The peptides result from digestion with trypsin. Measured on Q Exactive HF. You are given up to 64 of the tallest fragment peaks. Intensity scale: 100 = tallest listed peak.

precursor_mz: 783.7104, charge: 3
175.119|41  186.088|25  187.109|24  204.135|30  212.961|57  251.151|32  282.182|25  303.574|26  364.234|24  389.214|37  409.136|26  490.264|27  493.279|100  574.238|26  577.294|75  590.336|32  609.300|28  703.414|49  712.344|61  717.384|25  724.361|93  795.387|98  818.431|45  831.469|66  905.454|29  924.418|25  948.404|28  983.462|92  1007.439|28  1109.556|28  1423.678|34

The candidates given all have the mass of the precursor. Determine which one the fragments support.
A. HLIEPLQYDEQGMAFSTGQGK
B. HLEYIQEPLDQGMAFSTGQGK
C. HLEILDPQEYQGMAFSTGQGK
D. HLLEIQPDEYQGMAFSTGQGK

Best fit: A
Ion types: b and y; matched: 16 for A, 10 for B, 12 for C and 13 for D.

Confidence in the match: 0.99
Fragment matches: {"186.088": "internal-QG", "187.109": "y2-NH3", "204.135": "y2", "251.151": "b2", "364.234": "b3", "389.214": "y4", "490.264": "y5", "493.279": "b4", "577.294": "y6", "590.336": "b5", "703.414": "b6", "712.344": "b12 2+", "724.361": "y7", "795.387": "y8", "831.469": "b7", "983.462": "y10", "1109.556": "b9", "1423.678": "b12"}